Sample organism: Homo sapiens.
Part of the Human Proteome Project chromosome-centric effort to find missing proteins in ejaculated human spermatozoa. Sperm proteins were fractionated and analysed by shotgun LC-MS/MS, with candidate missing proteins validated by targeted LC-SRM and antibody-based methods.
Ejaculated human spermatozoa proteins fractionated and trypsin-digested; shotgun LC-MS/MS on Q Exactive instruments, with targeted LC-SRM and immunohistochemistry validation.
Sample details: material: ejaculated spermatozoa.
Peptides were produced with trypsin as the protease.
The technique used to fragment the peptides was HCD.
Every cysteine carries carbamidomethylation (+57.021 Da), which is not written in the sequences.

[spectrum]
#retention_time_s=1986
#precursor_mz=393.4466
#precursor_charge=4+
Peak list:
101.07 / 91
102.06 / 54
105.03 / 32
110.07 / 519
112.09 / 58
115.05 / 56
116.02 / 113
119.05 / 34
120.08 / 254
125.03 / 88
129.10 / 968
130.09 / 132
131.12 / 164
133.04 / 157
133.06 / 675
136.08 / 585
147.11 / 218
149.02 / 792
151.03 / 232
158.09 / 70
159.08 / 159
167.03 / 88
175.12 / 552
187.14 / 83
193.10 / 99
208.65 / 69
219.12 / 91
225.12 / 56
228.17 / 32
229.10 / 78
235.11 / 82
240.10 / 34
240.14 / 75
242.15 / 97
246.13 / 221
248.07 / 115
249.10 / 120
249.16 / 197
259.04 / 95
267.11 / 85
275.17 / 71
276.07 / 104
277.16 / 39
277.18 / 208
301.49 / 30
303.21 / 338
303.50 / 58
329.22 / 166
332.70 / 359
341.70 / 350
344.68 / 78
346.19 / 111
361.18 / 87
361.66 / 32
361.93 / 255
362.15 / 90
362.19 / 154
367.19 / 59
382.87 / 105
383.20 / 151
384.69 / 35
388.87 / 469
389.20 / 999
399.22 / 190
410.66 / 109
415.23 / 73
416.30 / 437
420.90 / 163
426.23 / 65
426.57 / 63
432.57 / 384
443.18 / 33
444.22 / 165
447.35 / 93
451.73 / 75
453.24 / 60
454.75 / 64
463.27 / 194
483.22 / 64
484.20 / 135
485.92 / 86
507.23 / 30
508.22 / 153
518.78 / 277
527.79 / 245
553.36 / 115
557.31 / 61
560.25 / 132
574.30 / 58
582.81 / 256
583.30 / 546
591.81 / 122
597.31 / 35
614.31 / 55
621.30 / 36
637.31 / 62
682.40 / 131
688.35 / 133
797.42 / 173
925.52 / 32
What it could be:
#1 DCLQEKDEHIKR (99%)
Molecular formula: C64H107N21O23S; Calculated mass: 1569.7569 Da; Protein's organism: Homo sapiens; Precursor neutral mass: 1569.757 Da
Interpreted peaks:
101.07: imm(Q)
102.06: imm(E)
110.07: imm(H)
112.09: imm(R-NH3)
133.04: imm(C(cam))
158.09: y1-NH3
175.12: y1
208.65: y3(2+)
248.07: a2
276.07: b2
277.18: y4(2+)
303.21: y2
332.70: y5-H2O(2+)
341.70: y5(2+)
399.22: y6(2+)
416.30: y3
432.57: y10(3+)
454.75: y7-NH3(2+)
463.27: y7(2+)
485.92: y11(3+)
518.78: y8-H2O(2+)
527.79: y8(2+)
553.36: y4
582.81: y9-H2O(2+)
583.30: y9-NH3(2+)
591.81: y9(2+)
682.40: y5
797.42: y6
925.52: y7